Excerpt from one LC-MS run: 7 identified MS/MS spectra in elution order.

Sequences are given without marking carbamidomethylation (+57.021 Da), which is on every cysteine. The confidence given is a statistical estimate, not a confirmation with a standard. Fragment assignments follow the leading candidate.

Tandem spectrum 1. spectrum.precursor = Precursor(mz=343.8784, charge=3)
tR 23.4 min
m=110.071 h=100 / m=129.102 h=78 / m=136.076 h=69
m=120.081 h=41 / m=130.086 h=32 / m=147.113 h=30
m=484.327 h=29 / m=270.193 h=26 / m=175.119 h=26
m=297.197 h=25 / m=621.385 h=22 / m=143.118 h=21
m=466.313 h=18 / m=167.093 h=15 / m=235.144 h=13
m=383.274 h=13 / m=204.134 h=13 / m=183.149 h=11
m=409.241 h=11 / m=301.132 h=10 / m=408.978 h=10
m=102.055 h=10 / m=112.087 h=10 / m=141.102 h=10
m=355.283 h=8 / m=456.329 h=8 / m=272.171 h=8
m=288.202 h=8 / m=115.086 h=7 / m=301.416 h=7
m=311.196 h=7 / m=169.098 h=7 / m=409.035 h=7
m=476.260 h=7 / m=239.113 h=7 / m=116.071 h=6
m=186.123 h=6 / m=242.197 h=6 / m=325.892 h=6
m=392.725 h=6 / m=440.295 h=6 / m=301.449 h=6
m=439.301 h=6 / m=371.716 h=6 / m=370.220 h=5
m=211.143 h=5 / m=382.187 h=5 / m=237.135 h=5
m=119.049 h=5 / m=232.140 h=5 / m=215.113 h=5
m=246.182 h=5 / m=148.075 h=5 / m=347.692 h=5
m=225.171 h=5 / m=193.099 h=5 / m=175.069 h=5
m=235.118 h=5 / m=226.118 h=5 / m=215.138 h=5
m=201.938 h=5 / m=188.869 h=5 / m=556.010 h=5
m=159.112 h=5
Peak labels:
mz,ion
110.07,H immonium
112.09,R-NH3 immonium
129.10,y1-H2O
130.09,y1-NH3
136.08,Y immonium
147.11,y1
215.14,int(LT)
239.11,int(TH)
242.20,a2
246.18,y2
270.19,b2
301.13,int(HY)
311.20,b5++
355.28,a3
371.72,y6-H2O++
383.27,b3
392.73,b6++
409.24,y3
456.33,a4
466.31,b4-H2O
484.33,b4
621.39,b5
Likeliest peptide: RLLTHYVK
Reliability: 0.99
Could also be: none found

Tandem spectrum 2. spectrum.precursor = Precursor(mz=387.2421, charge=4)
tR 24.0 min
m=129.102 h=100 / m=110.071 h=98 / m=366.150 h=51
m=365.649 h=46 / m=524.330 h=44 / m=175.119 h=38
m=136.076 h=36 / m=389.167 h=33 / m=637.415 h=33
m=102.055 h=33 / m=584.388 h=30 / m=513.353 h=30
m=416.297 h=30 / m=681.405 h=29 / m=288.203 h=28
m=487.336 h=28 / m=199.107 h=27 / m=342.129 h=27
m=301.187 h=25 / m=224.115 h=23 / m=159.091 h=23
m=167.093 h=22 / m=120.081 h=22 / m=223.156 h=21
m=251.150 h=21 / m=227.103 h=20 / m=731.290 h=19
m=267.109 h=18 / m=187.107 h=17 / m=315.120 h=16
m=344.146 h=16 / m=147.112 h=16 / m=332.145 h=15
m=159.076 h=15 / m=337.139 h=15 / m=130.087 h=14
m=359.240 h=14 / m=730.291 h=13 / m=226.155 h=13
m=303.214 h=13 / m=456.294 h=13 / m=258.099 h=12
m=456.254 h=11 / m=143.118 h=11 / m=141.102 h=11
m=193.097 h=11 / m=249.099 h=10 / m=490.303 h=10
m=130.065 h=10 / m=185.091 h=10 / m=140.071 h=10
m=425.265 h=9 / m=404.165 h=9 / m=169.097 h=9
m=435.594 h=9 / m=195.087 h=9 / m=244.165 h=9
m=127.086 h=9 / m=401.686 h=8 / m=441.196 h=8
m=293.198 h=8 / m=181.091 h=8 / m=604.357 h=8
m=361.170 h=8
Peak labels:
mz,ion
102.06,E immonium
175.12,y1
435.59,y12+++
456.25,y4
490.30,y9++
604.36,y11++
681.41,y6
Likeliest peptide: KLPEVAVKPKPSPR
Reliability: 0.90
Could also be: none found

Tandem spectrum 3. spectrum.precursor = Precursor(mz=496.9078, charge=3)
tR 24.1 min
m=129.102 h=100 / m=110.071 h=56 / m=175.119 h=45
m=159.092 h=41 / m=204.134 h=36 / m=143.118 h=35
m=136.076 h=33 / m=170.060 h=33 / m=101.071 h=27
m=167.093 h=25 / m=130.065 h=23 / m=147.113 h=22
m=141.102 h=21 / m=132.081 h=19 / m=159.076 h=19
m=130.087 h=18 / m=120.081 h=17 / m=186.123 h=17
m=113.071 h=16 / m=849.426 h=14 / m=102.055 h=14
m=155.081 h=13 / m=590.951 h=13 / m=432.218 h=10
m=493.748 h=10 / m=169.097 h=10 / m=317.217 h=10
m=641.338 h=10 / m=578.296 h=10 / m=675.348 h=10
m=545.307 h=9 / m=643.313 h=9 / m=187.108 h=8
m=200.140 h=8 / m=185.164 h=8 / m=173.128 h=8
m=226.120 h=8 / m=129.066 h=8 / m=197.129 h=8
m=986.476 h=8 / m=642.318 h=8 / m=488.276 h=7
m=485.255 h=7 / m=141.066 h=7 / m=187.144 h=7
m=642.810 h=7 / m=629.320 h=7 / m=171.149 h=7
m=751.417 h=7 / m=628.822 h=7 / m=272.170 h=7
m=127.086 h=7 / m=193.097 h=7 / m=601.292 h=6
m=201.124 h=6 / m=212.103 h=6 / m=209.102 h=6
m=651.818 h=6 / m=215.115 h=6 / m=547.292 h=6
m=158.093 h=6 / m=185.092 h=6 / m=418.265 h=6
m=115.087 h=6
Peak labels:
mz,ion
101.07,Q immonium
110.07,H immonium
129.10,y1-H2O
130.09,y1-NH3
147.11,y1
159.09,W immonium
186.12,y2-H2O
187.11,y2-NH3
201.12,y4-NH3++
204.13,y2
317.22,y3
418.27,y4
493.75,y9++
601.29,y11++
642.81,y12-H2O++
643.31,y12-H2O++ isotope
651.82,y12++
849.43,y8
Likeliest peptide: WTSQHSDTQTLGK
Reliability: 0.99
Could also be: none found

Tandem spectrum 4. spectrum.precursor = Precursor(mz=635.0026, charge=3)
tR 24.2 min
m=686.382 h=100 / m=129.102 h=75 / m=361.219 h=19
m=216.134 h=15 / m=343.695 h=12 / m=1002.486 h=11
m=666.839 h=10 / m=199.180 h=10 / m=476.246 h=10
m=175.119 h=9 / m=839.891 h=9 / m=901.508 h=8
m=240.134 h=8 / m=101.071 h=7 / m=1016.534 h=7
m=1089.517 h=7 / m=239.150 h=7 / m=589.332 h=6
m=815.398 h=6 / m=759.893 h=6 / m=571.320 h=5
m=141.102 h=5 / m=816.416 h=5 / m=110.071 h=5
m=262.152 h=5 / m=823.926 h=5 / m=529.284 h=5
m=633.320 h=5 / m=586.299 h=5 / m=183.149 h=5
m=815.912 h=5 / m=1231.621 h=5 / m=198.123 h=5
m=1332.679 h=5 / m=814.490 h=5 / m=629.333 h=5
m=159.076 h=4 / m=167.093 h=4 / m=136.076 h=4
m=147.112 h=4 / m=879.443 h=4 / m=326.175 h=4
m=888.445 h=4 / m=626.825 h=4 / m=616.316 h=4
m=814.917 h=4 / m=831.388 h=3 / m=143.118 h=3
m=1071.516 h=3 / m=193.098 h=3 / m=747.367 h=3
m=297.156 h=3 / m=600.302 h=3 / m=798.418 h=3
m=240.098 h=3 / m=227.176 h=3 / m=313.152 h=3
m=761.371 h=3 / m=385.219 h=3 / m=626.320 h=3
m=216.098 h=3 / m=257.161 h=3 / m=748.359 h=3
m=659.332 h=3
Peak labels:
mz,ion
101.07,Q immonium
159.08,int(TG)
175.12,y1
198.12,int(SK-H2O)
216.10,int(QS)
216.13,int(SK)
239.15,b2-H2O
240.13,b2-NH3
257.16,b2
262.15,y2
343.70,y6++
361.22,y3
385.22,b3
476.25,y4
571.32,b5
589.33,y5
600.30,b12-H2O++
616.32,y12++
629.33,p-NH3+++
666.84,y13++
686.38,y6
759.89,y15++
798.42,b8-H2O
814.49,y7
814.92,y16-H2O++
815.40,y16-NH3++
816.42,b8
823.93,y16++
879.44,y17-NH3++
901.51,y8
1002.49,b10
1016.53,y9
1071.52,b11-H2O
1089.52,b11
1231.62,y12
1332.68,y13
Likeliest peptide: KQQSVTGSADSKPIDVSR
Reliability: 0.99
Could also be: none found

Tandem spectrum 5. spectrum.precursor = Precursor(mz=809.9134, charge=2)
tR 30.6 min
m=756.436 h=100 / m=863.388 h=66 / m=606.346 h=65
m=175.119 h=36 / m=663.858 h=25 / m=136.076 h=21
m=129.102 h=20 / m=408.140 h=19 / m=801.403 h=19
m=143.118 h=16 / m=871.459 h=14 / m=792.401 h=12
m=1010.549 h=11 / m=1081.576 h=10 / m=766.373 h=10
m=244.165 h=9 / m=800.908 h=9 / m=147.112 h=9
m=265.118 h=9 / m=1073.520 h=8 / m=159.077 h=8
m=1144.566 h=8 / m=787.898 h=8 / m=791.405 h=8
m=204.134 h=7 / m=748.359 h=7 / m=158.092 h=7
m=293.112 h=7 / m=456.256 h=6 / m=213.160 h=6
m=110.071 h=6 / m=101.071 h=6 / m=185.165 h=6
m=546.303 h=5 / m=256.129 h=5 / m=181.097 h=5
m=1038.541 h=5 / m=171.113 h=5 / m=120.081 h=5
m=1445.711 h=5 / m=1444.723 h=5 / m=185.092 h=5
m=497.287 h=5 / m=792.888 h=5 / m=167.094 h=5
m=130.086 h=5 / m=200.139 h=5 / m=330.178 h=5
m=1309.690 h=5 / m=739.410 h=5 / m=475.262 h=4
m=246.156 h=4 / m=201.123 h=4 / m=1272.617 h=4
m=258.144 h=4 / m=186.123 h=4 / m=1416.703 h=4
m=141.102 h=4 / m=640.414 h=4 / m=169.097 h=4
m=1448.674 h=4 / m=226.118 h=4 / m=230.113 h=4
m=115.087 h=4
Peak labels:
mz,ion
101.07,Q immonium
136.08,Y immonium
158.09,y1-NH3
175.12,y1
230.11,int(QT)
246.16,y2
265.12,a2
293.11,b2
330.18,y3-NH3
408.14,b3
456.26,int(DLAR)
475.26,y4
546.30,y5
606.35,y11++
663.86,y12++
739.41,y7-NH3
748.36,b6
756.44,y7
800.91,p-H2O++
801.40,p-NH3++
863.39,b7
871.46,y8
1073.52,b9
1081.58,y10-NH3
1144.57,b10
1272.62,b11
1309.69,y12-NH3
Likeliest peptide: YEDLARDPLAQTAR
Reliability: 0.99
Could also be: none found

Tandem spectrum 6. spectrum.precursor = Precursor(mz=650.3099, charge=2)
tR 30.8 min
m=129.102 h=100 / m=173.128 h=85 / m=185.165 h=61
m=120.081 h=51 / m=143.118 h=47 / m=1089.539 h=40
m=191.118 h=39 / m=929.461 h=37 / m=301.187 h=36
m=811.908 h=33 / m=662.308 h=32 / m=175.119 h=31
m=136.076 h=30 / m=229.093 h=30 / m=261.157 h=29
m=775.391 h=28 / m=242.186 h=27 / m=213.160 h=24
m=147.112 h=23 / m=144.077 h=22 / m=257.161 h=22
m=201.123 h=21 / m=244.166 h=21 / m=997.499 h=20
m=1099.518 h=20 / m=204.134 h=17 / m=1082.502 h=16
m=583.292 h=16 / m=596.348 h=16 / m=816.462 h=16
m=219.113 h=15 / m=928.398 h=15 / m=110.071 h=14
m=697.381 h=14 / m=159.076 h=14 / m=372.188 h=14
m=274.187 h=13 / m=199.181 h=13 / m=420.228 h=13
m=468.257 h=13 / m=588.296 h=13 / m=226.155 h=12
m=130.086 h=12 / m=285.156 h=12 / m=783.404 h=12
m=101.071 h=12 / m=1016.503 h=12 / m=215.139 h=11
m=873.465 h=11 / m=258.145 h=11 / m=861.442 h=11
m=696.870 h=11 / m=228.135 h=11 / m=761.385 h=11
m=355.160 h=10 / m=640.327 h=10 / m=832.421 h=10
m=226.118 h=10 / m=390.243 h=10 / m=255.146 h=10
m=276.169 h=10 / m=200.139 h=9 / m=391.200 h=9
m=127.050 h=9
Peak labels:
mz,ion
129.10,y1-H2O
130.09,y1-NH3
136.08,Y immonium
147.11,y1
173.13,a2
201.12,b2
242.19,y2-H2O
420.23,y3
583.29,y4
783.40,y6
1099.52,y9
Likeliest peptide: SISNDTVYCIK
Reliability: 0.90
Could also be: none found

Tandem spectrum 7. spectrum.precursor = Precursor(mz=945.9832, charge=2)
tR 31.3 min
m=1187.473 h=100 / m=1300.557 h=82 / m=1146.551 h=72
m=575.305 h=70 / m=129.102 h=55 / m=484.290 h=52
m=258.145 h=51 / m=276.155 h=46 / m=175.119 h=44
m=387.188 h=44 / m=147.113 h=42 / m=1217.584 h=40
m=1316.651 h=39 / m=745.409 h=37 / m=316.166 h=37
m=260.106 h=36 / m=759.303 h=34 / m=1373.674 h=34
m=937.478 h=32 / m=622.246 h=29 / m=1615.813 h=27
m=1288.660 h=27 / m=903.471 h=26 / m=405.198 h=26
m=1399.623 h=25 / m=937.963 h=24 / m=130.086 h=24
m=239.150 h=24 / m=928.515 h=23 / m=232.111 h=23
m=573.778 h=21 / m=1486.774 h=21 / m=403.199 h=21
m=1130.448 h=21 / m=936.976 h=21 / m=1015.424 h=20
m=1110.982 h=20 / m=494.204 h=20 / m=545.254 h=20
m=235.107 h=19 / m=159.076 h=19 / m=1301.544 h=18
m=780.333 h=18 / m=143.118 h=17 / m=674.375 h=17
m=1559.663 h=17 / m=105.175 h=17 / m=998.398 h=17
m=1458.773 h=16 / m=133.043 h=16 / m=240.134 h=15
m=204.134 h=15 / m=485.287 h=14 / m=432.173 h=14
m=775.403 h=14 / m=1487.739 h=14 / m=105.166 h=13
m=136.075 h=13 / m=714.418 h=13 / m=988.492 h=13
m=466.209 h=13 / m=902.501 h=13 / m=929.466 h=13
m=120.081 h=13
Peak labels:
mz,ion
129.10,y1-H2O
130.09,y1-NH3
136.08,Y immonium
147.11,y1
239.15,b2-NH3
258.15,y2-H2O
276.16,y2
387.19,y3-H2O
405.20,y3
484.29,b4
573.78,b10++
575.31,y5
674.38,y6
745.41,y7
775.40,b6
903.47,b7
936.98,p-H2O++
937.48,p-NH3++
988.49,y10
1146.55,b10
1217.58,b11
1288.66,a12
1316.65,b12
1373.67,b13
1458.77,a14
1486.77,b14
1615.81,b15
Likeliest peptide: VRIDQYQGADAVGLEEK
Reliability: 0.99
Could also be: none found
Likely co-fragmented peptide: FSVCVLGDQQHCDEAK, charge 2, m/z 946.92; its peaks: b2 235.11, b4 494.20, y5 622.25, y6 759.30, y8 1015.42, y9 1130.45, y10 1187.47, y11 1300.56, y12 1399.62, y13 1559.66

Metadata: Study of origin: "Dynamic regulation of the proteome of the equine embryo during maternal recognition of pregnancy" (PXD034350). Taxonomy: Equus caballus. The sample: material: embryo (conceptus). Protein cleavage by trypsin. Spectra were recorded on Q Exactive HF using HCD fragmentation.